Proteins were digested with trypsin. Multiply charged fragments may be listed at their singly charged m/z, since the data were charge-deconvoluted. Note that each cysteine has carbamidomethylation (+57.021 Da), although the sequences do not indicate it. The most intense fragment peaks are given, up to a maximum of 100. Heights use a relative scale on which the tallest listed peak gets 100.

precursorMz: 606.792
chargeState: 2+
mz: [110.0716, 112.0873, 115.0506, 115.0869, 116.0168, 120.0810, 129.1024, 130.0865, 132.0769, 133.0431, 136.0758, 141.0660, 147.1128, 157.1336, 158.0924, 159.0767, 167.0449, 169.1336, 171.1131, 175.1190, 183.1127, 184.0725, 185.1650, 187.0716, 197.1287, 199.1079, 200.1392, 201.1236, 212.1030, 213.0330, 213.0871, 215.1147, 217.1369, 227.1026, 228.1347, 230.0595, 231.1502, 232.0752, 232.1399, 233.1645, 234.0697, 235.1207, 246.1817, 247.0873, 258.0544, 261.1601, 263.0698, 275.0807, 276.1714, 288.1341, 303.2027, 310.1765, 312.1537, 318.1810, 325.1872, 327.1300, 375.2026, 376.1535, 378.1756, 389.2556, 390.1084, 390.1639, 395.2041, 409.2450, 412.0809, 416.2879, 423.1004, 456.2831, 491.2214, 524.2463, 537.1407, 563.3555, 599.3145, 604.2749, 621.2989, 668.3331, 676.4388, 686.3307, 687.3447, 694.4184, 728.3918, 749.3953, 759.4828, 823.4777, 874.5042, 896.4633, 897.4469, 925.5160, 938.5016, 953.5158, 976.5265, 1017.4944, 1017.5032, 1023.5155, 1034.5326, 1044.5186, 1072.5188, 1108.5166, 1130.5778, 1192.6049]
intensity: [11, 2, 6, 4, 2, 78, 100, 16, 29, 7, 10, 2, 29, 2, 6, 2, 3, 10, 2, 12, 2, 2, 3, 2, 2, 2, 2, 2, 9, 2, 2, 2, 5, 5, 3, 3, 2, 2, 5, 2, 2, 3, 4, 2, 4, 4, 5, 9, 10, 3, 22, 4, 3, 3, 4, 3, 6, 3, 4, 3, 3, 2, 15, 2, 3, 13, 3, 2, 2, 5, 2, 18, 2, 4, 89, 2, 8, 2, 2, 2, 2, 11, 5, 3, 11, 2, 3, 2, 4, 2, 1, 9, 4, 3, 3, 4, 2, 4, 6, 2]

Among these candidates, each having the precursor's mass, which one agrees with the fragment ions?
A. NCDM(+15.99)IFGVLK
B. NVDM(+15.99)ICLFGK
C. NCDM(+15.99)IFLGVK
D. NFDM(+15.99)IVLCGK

The answer is C. Matched fragment ions of the b and y series: 9 for A, 1 for B, 11 for C and 1 for D.

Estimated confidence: 0.99
Marked peaks: immonium F = 120.08 | y1-18 = 129.10 | y1-17 = 130.09 | immonium C(cam) = 133.04 | y1 = 147.11 | y2 = 246.18 | a2 = 247.09 | b2-17 = 258.05 | b2 = 275.08 | y3 = 303.20 | int FLG = 318.18 | int DM(+15.99)I = 376.15 | b3 = 390.11 | y4 = 416.29 | int CDM(+15.99) = 423.10 | b4 = 537.14 | y5 = 563.36 | y6 = 676.44 | y7 = 823.48 | y8-64 = 874.50 | y8 = 938.50 | y9-64 = 1034.53